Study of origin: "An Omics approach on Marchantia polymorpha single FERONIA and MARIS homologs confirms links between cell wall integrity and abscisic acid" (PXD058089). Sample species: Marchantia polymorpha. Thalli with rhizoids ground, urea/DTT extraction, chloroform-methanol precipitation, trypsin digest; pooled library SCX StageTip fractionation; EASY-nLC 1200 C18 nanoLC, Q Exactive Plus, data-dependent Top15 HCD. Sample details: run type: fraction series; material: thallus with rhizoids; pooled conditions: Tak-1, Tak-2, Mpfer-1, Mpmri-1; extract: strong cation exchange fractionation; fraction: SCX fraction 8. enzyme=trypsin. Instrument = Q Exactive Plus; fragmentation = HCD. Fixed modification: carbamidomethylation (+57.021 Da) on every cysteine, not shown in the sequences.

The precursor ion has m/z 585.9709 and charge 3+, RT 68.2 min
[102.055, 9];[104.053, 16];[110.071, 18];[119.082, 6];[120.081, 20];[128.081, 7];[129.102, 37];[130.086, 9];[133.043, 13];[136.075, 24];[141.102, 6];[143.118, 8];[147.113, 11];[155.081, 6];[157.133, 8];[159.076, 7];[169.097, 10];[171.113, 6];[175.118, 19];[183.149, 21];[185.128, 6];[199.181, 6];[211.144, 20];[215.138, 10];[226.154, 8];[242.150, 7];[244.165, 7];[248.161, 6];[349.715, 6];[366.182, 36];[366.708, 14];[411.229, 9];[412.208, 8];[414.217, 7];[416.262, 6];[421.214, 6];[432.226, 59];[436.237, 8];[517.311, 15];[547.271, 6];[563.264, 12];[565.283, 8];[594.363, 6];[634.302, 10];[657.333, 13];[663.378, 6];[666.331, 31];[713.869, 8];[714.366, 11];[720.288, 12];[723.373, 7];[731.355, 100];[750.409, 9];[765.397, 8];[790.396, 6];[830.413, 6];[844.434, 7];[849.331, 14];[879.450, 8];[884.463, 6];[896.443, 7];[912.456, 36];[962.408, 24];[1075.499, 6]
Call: TPKPVASCALPAMPGMK
Certainty: secure, 99%
Modified residues: only the fixed ones; Calculated monoisotopic mass: 1754.8882 Da; Precursor error: +1.5 ppm; Explained intensity: 46%; Bonds covered: 9 of 16; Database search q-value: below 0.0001; From protein: NADH dehydrogenase [ubiquinone] iron-sulfur protein 1, mitochondrial (AXG93_2423s1290, A0A176VNQ2); Position in protein: 171-187; Species: Marchantia polymorpha; Residues the ladder does not order: T1-A6, P14-M16
What each peak is: {"y7": 731.355, "y4": 432.226, "y1-H2O": 129.102, "y7²⁺": 366.182, "b9": 912.456, "immonium M": 104.053, "immonium C(cam)": 133.043, "y5": 563.264, "y1": 147.113, "y6": 634.302, "y1-NH3": 130.086, "b8-H2O²⁺": 412.208, "y4-H2O": 414.217, "y8": 844.434, "y10": 1075.499, "a9": 884.463, "b6": 594.363, "b7-H2O": 663.378, "b8²⁺": 421.214, "a2": 171.113}